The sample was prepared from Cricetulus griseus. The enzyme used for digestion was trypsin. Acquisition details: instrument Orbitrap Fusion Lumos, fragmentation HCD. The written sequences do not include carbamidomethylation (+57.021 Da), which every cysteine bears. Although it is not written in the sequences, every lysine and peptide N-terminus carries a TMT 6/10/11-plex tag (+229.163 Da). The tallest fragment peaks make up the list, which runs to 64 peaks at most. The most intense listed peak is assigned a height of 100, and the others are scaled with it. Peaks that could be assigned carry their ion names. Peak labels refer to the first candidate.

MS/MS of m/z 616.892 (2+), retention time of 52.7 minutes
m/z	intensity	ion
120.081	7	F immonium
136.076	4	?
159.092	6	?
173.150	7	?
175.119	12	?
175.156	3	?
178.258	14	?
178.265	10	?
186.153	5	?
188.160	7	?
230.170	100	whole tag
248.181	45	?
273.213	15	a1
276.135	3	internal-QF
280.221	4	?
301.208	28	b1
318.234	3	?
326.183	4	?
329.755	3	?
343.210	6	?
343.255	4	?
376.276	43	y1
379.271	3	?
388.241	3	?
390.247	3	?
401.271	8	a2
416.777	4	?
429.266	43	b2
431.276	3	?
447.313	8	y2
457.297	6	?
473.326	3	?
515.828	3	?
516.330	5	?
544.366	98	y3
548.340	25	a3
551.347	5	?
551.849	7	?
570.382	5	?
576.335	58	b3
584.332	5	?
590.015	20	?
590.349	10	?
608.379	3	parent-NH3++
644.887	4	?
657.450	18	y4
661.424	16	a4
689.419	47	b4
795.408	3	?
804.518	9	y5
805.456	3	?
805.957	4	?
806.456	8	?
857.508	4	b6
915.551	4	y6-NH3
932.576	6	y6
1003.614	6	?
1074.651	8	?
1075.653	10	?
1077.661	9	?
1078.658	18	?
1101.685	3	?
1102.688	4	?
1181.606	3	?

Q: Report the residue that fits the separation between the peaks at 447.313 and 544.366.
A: The spacing comes out at 97.053. That corresponds to proline (P), residue mass 97.053.

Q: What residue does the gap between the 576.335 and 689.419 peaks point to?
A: Measured gap 113.084 versus residue mass 113.084: a match to leucine or isoleucine (L/I).

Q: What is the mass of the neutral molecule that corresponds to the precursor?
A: Mass (neutral) 1231.769 Da, computed as (m/z − 1.00728) × 2.

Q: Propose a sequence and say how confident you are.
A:
#1 AQFLPAK: secure, 99%

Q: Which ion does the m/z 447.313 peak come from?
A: The annotation at m/z 447.313 is y2, which stands for the last 2 residues (AK), charge 1+.

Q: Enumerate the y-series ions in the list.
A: y1, y2, y3, y4, y5 and y6.

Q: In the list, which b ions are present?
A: b1, b2, b3, b4 and b6.